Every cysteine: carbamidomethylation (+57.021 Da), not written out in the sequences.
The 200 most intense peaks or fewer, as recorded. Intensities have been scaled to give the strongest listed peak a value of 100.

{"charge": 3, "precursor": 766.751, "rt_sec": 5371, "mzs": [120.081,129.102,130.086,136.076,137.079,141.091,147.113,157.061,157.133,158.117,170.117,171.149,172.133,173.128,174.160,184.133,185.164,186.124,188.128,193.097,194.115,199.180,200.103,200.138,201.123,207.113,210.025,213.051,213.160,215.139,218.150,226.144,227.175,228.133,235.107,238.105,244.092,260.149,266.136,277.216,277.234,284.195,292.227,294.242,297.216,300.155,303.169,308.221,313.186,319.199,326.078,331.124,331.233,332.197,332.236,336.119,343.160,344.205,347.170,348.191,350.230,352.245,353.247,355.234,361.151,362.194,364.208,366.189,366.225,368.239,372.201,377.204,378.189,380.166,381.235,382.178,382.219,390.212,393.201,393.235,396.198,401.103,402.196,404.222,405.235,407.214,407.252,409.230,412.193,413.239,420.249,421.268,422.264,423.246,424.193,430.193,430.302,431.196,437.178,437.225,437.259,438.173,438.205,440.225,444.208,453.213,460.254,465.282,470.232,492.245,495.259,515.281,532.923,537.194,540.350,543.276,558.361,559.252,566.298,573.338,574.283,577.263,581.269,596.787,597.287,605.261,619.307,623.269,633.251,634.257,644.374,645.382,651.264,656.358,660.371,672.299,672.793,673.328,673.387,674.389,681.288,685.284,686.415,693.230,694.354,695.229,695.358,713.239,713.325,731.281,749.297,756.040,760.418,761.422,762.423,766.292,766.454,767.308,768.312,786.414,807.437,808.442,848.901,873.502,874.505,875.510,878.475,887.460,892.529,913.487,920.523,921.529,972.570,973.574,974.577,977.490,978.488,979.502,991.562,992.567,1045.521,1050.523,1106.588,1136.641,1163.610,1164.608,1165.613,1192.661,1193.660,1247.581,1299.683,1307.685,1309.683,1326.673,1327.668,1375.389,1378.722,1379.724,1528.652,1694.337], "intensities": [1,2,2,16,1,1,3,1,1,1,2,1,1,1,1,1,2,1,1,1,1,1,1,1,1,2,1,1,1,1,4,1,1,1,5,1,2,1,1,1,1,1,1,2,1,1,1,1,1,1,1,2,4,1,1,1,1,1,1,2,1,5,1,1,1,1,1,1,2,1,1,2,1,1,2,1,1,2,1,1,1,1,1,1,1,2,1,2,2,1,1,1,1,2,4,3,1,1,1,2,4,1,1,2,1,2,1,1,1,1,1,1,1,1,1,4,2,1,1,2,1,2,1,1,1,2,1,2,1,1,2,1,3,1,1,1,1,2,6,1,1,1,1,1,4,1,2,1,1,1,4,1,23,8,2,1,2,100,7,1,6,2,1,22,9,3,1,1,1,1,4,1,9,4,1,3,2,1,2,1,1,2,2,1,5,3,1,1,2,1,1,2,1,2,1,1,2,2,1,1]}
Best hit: YAIFAQLLADGYVISDQVIAK
Confidence: confident
Close rivals: none
Matched intensity: 45%
From protein: RRM domain-containing protein (CAALFM_C504470CA, Q5AK88)
Location: 131-151
Measured neutral mass: 2297.231 Da
Fragment assignments: 760.418 = y7, 873.502 = y8, 136.076 = Imm-Y, 972.570 = y9, 874.505 = y8 13C, 761.422 = y7 13C, 807.437 = b7, 673.387 = y6, 1163.610 = b11, 235.107 = b2, 920.523 = b8, 973.574 = y9 13C, 694.354 = b6, 437.259 = y8^2, 218.150 = y2, 331.233 = y3, 1164.608 = b11 13C, 147.113 = y1, 430.193 = int. SDQV, 875.510 = y8 13C2, 762.423 = y7 13C2, 207.113 = a2, 348.191 = b3, 129.102 = y1-H2O, 808.442 = b7 13C, 1378.722 = y13, 185.164 = int. VI-CO, 558.361 = y5, 244.092 = int. DQ, 1106.588 = b10, 331.124 = int. SDQ, 695.358 = b6 13C, 1326.673 = b12, 1193.660 = y11 13C, 1379.724 = y13 13C, 991.562 = b9, 130.086 = y1-NH3, 1307.685 = y12, 120.081 = Imm-F, 1327.668 = b12 13C, 566.298 = b5, 137.079 = Imm-Y 13C, 444.208 = int. ISDQ, 201.123 = y2-NH3, 431.196 = int. SDQV 13C, 347.170 = int. FAQ, 674.389 = y6 13C, 213.160 = int. VI, 1165.613 = b11 13C2, 1192.661 = y11, 974.577 = y9 13C2, 430.302 = y4, 227.175 = int. LL, 921.529 = b8 13C, 300.155 = int. LAD, 495.259 = b4, 199.180 = int. LL-CO, 460.254 = int. IFAQ, 313.186 = int. AQL, 332.236 = y3 13C, 200.138 = y2-H2O, 992.567 = b9 13C, 336.119 = int. DGY, 892.529 = a8, 656.358 = y6-NH3, 372.201 = y7-NH3^2, 413.239 = int. LLAD, 343.160 = int. DQV, 228.133 = int. QV, 200.103 = int. AQ, 332.197 = int. AIF, 355.234 = int. QLL, 284.195 = int. VIA

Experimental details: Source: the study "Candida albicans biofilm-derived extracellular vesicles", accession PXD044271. Sample: Candida albicans. Proteomic identification of proteins carried by extracellular vesicles isolated from 48-h biofilms of Candida albicans, used to study the vesicles' roles in caspofungin tolerance, biofilm detachment and proteolytic activity. The deposited run covers vesicles from strain SC5314. Sample conditions: strain: SC5314; material: biofilm-derived extracellular vesicles; medium: RPMI 1640 with HEPES; time: 48 h biofilm growth. The protease here was trypsin. The peptides were measured on Q Exactive HF.